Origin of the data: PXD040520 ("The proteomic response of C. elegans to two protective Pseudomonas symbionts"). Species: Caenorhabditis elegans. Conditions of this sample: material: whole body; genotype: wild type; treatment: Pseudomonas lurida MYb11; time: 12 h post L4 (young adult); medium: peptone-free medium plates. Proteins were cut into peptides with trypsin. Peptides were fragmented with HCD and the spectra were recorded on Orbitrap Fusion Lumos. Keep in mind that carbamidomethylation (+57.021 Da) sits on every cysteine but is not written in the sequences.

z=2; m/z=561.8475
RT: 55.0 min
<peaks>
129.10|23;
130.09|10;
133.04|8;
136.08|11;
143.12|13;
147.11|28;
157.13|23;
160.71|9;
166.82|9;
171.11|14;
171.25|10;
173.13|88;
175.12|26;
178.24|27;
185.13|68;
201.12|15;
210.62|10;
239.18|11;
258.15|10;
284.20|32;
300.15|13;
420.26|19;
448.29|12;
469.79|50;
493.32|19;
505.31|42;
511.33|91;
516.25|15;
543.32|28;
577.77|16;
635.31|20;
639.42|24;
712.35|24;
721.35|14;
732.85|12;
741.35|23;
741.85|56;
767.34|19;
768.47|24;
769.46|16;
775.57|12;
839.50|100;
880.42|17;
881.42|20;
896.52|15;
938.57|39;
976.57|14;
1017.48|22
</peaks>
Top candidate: LAVAEKPPAVK - 99%
Molecular formula: C52H91N13O14; Monoisotopic mass: 1121.6808 Da; Explained intensity: 52%; Backbone bonds with an ion: 7 of 10; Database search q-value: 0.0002; From protein: Histone H1.5 (hil-5, O01833); Residues whose order the peaks leave open: P7-V10
Marked peaks: 129.10: y1-H2O, 130.09: y1-NH3, 143.12: internal AV-CO, 147.11: y1, 157.13: a2, 171.11: internal AV, 185.13: b2, 258.15: internal EK, 284.20: b3, 300.15: internal VAE, 420.26: y8++, 469.79: y9++, 505.31: y10++, 511.33: y5, 639.42: y6, 768.47: y7, 839.50: y8, 938.57: y9, 976.57: b10